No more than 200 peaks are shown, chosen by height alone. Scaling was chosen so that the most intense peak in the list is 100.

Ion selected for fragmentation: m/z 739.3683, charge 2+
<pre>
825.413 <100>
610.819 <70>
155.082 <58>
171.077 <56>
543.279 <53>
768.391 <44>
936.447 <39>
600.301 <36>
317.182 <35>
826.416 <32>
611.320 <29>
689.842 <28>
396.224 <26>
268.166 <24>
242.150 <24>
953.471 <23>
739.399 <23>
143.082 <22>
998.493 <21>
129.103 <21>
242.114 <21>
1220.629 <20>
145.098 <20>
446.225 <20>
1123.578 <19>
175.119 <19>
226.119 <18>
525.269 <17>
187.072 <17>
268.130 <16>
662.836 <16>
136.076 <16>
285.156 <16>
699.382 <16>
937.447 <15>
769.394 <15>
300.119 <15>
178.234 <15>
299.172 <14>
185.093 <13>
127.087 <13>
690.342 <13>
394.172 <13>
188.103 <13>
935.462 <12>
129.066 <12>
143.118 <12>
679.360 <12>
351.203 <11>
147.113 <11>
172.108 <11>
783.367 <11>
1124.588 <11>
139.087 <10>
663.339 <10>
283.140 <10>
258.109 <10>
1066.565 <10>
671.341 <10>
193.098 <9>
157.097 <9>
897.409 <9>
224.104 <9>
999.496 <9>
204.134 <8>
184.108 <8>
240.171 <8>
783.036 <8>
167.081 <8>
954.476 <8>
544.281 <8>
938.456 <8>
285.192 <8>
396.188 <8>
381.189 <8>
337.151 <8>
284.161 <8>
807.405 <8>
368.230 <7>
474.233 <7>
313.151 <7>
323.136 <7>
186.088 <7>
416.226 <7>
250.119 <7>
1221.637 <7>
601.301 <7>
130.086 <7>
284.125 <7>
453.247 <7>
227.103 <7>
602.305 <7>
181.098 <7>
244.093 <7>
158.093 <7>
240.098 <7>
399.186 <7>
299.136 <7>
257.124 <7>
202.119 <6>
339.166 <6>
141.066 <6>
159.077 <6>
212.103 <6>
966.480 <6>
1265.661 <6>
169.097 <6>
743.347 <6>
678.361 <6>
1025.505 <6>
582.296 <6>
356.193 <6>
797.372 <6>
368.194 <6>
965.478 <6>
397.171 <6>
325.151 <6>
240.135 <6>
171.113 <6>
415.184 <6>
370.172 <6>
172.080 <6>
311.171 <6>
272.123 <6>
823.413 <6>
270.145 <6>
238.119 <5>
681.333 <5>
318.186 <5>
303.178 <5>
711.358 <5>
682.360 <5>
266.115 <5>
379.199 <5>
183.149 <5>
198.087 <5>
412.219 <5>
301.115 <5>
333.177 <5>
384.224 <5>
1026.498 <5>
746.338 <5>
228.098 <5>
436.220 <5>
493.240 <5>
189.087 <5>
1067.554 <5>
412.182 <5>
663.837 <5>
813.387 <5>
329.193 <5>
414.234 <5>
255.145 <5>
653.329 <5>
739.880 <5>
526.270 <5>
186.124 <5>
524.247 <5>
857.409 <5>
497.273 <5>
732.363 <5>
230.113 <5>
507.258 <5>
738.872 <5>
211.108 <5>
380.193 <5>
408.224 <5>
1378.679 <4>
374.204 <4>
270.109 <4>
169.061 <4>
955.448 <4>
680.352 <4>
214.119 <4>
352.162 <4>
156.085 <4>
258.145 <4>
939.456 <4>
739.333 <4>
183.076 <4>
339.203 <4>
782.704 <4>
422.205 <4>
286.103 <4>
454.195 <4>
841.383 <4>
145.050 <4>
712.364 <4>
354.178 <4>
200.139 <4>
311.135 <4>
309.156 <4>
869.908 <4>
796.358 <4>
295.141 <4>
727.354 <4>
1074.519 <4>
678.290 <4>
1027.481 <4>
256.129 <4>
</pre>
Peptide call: AGEPGLQGPAGPP[+15.9949]GEK 0.70
Precursor neutral mass: 1476.722 Da
Interpreted peaks: b2 129.066, y1-H2O 129.103, y1-NH3 130.086, y1 147.113, int(GPA) 226.119, a3 230.113, b3-H2O 240.098, b3 258.109, y2-H2O 258.145, int(GEP-H2O) 266.115, int(GPP[+15.9949]) 268.130, int(PGL) 268.166, int(QGP) 283.140, int(GEP) 284.125, int(GLQ) 299.172, int(P[+15.9949]GE) 300.119, int(GPP[+15.9949]G) 325.151, y3 333.177, b4-H2O 337.151, int(AGPP[+15.9949]) 339.166, int(QGPA) 354.178, int(GLQG) 356.193, b5-H2O 394.172, int(PGLQ) 396.224, int(PP[+15.9949]GE) 397.171, b5 412.182, int(PAGPP[+15.9949]) 436.220, y4 446.225, int(PGLQG) 453.247, int(PAGPP[+15.9949]G) 493.240, a6 497.273, b6-H2O 507.258, b6 525.269, b6 M+1 526.270, y5 543.279, y5 M+1 544.281, y6 600.301, y6 M+1 601.301, y13++ 610.819, y13++ M+1 611.320, b7 653.329, y7 671.341, y8 768.391, y8 M+1 769.394, b9 807.405, y9 825.413, y9 M+1 826.416, b11 935.462, y10-NH3 936.447, y10-NH3 M+1 937.447, y10-NH3 M+2 938.456, y10-NH3 M+3 939.456, y10 953.471, y10 M+1 954.476, y11 1066.565, y12 1123.578, y12 M+1 1124.588, y13 1220.629, y13 M+1 1221.637

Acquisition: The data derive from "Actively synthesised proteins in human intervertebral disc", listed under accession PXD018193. This one is from Homo sapiens. Enzymatic digestion was performed using trypsin. Fragmentation: HCD; instrument: Orbitrap Fusion Lumos.